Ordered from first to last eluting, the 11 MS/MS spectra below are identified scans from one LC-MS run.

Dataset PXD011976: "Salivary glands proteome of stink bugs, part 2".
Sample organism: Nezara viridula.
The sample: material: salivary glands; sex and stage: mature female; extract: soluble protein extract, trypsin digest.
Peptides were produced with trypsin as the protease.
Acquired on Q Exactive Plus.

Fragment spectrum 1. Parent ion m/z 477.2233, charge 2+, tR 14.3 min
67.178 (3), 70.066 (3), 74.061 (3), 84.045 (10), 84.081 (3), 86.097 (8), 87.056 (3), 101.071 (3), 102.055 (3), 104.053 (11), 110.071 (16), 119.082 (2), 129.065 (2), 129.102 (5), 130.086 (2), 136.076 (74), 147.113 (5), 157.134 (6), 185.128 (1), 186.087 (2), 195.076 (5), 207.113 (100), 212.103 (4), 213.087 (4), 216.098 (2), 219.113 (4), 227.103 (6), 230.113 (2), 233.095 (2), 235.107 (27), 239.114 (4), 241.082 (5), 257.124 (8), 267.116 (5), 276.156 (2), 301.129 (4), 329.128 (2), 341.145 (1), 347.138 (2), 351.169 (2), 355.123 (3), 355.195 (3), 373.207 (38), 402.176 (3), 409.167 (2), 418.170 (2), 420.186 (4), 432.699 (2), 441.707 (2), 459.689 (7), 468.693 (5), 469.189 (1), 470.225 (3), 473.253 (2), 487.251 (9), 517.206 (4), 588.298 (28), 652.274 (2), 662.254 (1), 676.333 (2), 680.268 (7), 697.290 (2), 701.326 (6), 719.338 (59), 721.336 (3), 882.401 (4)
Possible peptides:
1) AYMTNPEK [high]
Mods: none
Molecular formula: C41H64N10O14S
Protein: Uncharacterized protein (NEZAVI_LOCUS6972, A0A9P0H7W1)
Location: 135-142
Peak annotations: 70.07 immonium P, 74.06 immonium T, 84.05 immonium E-H2O, 84.08 immonium K-NH3, 87.06 immonium N, 102.06 immonium E, 104.05 immonium M, 129.10 y1-H2O, 130.09 y1-NH3, 136.08 immonium Y, 147.11 y1, 207.11 a2, 212.10 int. NP, 216.10 int. TN, 227.10 int. PE, 233.10 int. MT, 235.11 b2, 276.16 y2, 329.13 int. MTN-H2O, 341.15 int. NPE, 347.14 int. MTN, 351.17 y6-H2O²⁺, 355.20 y3-H2O, 373.21 y3, 432.70 y7-H2O²⁺, 441.71 y7²⁺, 470.23 y4-NH3, 487.25 y4, 588.30 y5, 701.33 y6-H2O, 719.34 y6, 882.40 y7

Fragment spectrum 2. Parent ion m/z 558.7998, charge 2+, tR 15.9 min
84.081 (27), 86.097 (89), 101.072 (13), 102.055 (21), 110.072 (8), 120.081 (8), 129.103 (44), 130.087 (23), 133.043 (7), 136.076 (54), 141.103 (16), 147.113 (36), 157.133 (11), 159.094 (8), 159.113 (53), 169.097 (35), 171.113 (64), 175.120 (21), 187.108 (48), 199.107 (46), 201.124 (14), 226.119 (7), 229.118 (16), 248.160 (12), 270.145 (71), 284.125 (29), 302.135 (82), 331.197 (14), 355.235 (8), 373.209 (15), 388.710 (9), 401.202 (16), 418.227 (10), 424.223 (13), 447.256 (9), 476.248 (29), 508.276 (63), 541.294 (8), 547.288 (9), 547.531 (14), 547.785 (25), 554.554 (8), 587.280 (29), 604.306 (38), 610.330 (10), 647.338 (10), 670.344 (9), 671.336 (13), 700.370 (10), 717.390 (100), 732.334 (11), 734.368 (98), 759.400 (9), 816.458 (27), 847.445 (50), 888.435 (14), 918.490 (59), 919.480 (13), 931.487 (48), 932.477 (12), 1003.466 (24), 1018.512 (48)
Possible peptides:
1) TPAISAEQATK [high]
Mods: none
Molecular formula: C47H81N13O18
Protein: Dolichyl-diphosphooligosaccharide--protein glycosyltransferase subunit 2 (NEZAVI_LOCUS12781, A0A9P0HLS2)
Location: 229-239
Peak annotations: 84.08 immonium K-NH3, 86.10 immonium L/I, 101.07 immonium Q, 102.06 immonium E, 129.10 y1-H2O, 130.09 y1-NH3, 147.11 y1, 171.11 a2, 199.11 b2, 248.16 y2, 270.15 b3, 401.20 int. ISAE, 424.22 y8²⁺, 447.26 y4, 508.28 y10²⁺, 541.29 b6, 647.34 y6, 670.34 b7, 734.37 y7, 847.45 y8, 918.49 y9

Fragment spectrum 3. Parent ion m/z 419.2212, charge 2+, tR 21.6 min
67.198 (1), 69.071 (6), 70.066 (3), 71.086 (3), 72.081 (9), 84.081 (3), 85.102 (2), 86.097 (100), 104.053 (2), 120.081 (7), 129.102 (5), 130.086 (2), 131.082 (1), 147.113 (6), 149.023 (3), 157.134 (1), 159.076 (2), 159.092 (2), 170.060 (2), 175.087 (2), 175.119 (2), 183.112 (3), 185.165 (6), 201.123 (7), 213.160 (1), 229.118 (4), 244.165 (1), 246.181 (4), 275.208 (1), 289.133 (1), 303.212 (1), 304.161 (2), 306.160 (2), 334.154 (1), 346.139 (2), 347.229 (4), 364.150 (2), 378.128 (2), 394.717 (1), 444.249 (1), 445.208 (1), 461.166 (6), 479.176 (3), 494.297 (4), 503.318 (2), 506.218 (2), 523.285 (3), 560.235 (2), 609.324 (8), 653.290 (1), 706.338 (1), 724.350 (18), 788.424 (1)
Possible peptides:
1) IDDFTVK [high]
Mods: none
Molecular formula: C38H60N8O13
Protein: Multifunctional fusion protein (NEZAVI_LOCUS13741, A0A9P0HP40)
Location: 30-36
Peak annotations: 72.08 immonium V, 84.08 immonium K-NH3, 86.10 immonium L/I, 120.08 immonium F, 129.10 y1-H2O, 130.09 y1-NH3, 147.11 y1, 201.12 a2, 229.12 b2, 246.18 y2, 346.14 int. DFT-H2O, 347.23 y3, 364.15 int. DFT, 378.13 int. DDF, 479.18 int. DDFT, 494.30 y4, 609.32 y5, 706.34 y6-H2O, 724.35 y6

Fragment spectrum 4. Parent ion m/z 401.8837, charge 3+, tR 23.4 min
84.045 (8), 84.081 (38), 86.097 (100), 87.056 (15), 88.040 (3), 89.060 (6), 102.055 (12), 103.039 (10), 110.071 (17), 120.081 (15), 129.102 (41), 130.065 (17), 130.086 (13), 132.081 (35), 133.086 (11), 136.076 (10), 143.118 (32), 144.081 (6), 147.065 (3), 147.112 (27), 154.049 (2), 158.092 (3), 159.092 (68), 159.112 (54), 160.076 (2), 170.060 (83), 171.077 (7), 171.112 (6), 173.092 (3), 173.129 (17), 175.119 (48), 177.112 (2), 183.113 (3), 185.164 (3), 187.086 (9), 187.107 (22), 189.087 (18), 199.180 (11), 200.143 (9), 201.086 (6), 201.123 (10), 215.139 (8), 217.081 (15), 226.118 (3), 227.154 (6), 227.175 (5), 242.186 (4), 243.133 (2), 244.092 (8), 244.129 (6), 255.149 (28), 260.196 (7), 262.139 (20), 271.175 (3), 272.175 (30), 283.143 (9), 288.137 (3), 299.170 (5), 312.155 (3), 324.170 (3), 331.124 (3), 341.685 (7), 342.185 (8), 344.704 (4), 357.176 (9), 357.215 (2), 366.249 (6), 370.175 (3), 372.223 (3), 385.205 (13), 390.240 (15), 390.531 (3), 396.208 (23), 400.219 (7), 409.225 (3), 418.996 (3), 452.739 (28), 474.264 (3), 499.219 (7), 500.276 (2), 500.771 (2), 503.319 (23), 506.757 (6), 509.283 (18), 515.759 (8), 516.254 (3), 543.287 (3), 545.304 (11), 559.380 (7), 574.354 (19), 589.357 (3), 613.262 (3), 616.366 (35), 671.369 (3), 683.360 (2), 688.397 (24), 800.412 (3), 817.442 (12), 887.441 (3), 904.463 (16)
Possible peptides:
1) WLSENALKDK [high]
Mods: none
Molecular formula: C54H86N14O17
Protein: Heat shock protein 83 (NEZAVI_LOCUS5334, A0A9P0H114)
Location: 609-618
Peak annotations: 84.05 immonium E-H2O, 84.08 immonium K-NH3, 86.10 immonium L/I, 87.06 immonium N, 88.04 immonium D, 102.06 immonium E, 129.10 y1-H2O, 130.09 y1-NH3, 147.11 y1, 159.09 immonium W, 187.11 y3-NH3²⁺, 244.13 y2-H2O, 262.14 y2, 272.18 a2, 299.17 int. NAL, 331.12 int. SEN, 344.70 y6²⁺, 357.22 int. LKD, 372.22 y3-H2O, 390.24 y3, 396.21 precursor-NH3³⁺, 400.22 y7-H2O²⁺, 409.23 y7²⁺, 452.74 y8²⁺, 500.28 y9-H2O²⁺, 500.77 y9-NH3²⁺, 503.32 y4, 509.28 y9²⁺, 516.25 b4, 574.35 y5, 613.26 b5-NH3, 671.37 y6-NH3, 688.40 y6, 800.41 y7-NH3, 817.44 y7, 887.44 y8-NH3, 904.46 y8

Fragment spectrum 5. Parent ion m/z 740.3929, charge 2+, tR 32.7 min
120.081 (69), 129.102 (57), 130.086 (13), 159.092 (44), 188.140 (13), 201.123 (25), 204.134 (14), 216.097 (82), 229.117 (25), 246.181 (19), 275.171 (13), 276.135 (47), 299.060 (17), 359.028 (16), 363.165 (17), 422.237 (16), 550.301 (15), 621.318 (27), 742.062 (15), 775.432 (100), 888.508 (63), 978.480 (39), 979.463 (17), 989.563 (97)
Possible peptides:
1) SGAFQTISQTAAAVK [fairly high]
Mods: none
Molecular formula: C64H106N18O22
Protein: Mitochondrial import inner membrane translocase subunit TIM44 (NEZAVI_LOCUS121, A0A9P0DYM1)
Location: 163-177
Peak annotations: 120.08 immonium F, 129.10 y1-H2O, 130.09 y1-NH3, 201.12 int. IS, 216.10 b3, 246.18 y2, 276.14 int. FQ, 363.17 b4, 550.30 y11-H2O²⁺, 775.43 y8, 888.51 y9, 989.56 y10

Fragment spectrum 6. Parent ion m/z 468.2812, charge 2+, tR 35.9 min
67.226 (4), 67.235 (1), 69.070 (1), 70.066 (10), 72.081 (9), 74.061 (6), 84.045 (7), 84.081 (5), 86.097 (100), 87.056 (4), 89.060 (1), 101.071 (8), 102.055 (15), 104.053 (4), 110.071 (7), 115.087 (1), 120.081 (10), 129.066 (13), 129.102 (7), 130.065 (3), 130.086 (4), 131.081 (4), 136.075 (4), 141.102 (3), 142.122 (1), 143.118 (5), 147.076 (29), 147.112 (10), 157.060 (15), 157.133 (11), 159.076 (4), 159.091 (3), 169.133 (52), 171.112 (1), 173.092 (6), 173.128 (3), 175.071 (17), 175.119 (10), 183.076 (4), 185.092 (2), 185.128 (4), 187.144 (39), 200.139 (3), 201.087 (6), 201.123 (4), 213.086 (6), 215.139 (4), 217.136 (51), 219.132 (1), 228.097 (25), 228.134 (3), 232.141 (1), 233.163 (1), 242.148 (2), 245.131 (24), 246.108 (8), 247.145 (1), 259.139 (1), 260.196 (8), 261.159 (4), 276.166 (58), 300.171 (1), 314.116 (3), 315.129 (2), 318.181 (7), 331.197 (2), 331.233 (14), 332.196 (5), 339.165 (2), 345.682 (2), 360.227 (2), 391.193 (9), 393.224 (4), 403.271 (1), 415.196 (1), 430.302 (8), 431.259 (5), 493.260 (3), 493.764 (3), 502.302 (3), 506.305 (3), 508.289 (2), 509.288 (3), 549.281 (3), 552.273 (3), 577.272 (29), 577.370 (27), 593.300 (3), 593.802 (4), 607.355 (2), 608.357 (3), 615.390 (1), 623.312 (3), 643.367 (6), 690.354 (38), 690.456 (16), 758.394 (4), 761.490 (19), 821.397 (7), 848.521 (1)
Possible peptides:
1) SSALFVALK [high]
Mods: none
Molecular formula: C44H74N10O12
Protein: TOG domain-containing protein (NEZAVI_LOCUS11281, A0A9P0HI52)
Location: 2465-2473
Peak annotations: 72.08 immonium V, 84.08 immonium K-NH3, 86.10 immonium L/I, 120.08 immonium F, 129.10 y1-H2O, 130.09 y1-NH3, 147.08 a2, 147.11 y1, 157.06 b2-H2O, 175.07 b2, 228.10 b3-H2O, 246.11 b3, 260.20 y2, 318.18 int. FVA, 331.23 y3, 332.20 int. ALF, 360.23 int. LFV, 430.30 y4, 577.37 y5, 690.46 y6, 761.49 y7, 848.52 y8
Likely also present: LMIWDTR, charge 2, m/z 467.74; its peaks: 175.12 y1, 245.13 b2, 276.17 y2, 391.19 y3, 577.27 y4, 690.35 y5, 821.40 y6

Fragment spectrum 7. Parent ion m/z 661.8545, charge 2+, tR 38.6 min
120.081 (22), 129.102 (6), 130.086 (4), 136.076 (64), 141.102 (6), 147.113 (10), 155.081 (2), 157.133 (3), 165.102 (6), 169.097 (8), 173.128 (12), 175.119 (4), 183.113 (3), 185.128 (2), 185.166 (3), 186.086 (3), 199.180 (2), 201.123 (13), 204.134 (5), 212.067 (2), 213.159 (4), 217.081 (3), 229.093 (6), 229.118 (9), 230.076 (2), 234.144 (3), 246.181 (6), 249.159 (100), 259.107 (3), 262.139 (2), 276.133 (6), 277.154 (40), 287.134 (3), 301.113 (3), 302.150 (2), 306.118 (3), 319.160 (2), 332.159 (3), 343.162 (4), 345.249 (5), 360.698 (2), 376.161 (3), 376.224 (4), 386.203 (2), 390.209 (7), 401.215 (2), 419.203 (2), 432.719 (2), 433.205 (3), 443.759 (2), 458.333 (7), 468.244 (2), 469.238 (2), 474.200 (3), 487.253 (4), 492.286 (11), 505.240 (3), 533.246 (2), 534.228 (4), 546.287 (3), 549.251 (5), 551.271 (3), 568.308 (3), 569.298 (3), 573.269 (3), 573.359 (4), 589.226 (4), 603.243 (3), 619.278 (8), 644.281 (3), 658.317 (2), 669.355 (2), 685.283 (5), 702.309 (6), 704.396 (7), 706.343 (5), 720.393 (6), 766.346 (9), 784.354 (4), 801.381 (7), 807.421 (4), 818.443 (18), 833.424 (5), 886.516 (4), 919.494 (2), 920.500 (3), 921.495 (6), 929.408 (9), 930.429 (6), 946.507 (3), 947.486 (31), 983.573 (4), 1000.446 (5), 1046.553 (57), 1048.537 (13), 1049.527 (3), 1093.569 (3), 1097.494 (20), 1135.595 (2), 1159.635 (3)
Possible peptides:
1) YIVENMDLVVK [high]
Mods: none
Molecular formula: C60H99N13O18S
Protein: Translocon-associated protein subunit beta (NEZAVI_LOCUS15400, A0A9P0MUL6)
Location: 39-49
Peak annotations: 129.10 y1-H2O, 130.09 y1-NH3, 136.08 immonium Y, 147.11 y1, 185.17 int. IV-CO, 213.16 int. IV, 229.12 int. VE, 246.18 y2, 249.16 a2, 277.15 b2, 343.16 int. VEN, 345.25 y3, 376.22 b3, 401.22 y7-NH3²⁺, 458.33 y4, 474.20 int. VENM, 487.25 b4-H2O, 573.36 y5, 704.40 y6, 818.44 y7, 947.49 y8, 1046.55 y9, 1159.64 y10
Likely also present: TVTNAVVTVPAYFNDSQR, charge 3, m/z 661.34; its peaks: 175.12 y1, 201.12 b2, 390.21 y3, 505.24 y4, 619.28 y5, 766.35 y6, 929.41 y7, 1000.45 y8, 1097.49 y9

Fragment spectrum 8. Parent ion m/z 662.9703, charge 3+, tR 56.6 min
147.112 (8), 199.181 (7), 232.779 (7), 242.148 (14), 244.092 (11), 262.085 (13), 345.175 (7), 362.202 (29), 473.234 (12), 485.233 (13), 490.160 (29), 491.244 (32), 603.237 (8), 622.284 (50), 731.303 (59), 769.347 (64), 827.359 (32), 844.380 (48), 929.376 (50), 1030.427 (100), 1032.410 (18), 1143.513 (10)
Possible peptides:
1) IQNEMDIITC(+57.02)FMENTK [high]
Mods: carbamidomethylation on C10
Molecular formula: C83H135N21O29S3
Protein: Venom dipeptidyl peptidase 4 (NEZAVI_LOCUS2563, A0A9P0E667)
Location: 369-384
Peak annotations: 147.11 y1, 242.15 b2, 244.09 int. NE, 262.09 int. TC(+57.02), 345.18 y3-NH3, 362.20 y3, 473.23 y4-H2O, 485.23 b4, 490.16 int. NEMD, 491.24 y4, 622.28 y5, 731.30 b6, 769.35 y6, 827.36 b7-NH3, 844.38 b7, 929.38 y7, 1030.43 y8, 1143.51 y9

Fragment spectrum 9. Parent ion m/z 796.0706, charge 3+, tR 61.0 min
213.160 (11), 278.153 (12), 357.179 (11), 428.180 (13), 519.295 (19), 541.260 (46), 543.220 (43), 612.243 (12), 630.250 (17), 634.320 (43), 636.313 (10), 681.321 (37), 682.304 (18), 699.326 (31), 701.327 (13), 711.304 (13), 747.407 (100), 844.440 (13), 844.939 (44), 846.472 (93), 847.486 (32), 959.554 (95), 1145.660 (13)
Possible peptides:
1) GTPSENIPGSWDSVLVIDQLMK [fairly high]
Mods: none
Molecular formula: C105H168N26O35S
Protein: Ig-like domain-containing protein (NEZAVI_LOCUS15784, A0A9P0HTV8)
Location: 342-363
Peak annotations: 213.16 int. VL, 278.15 y2, 428.18 int. PSEN, 519.30 y4, 541.26 int. PSENI, 543.22 int. PGSWD, 630.25 int. PGSWDS, 634.32 y5, 681.32 b7-H2O, 682.30 b7-NH3, 699.33 b7, 747.41 y6, 844.44 y15²⁺, 846.47 y7, 959.55 y8, 1145.66 y10

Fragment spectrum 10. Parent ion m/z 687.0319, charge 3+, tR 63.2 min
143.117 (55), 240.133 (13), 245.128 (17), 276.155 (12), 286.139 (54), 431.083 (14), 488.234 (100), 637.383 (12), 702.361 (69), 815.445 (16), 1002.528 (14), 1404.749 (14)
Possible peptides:
1) GIDIGSLPFVMNLTLPDEK [fairly high]
Mods: none
Molecular formula: C93H151N21O29S
Protein: ATP-dependent RNA helicase (NEZAVI_LOCUS6740, A0A9P0MEV1)
Location: 571-589
Peak annotations: 143.12 a2, 245.13 int. PF, 276.16 y2, 286.14 b3, 488.23 y4, 702.36 y6, 815.45 y7

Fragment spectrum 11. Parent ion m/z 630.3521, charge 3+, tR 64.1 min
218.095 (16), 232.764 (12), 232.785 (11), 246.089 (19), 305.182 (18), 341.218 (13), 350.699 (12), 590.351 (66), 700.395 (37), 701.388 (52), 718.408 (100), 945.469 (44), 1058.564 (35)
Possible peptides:
1) NMIKETLDLIQATIGTK [fairly high]
Mods: none
Molecular formula: C82H145N21O27S
Protein: Neuropeptide (NEZAVI_LOCUS15863, A0A9P0HVU8)
Location: 82-98
Peak annotations: 218.10 a2, 246.09 b2, 305.18 y3, 350.70 y7-H2O²⁺, 590.35 y6, 700.40 y7-H2O, 701.39 y7-NH3, 718.41 y7, 945.47 b8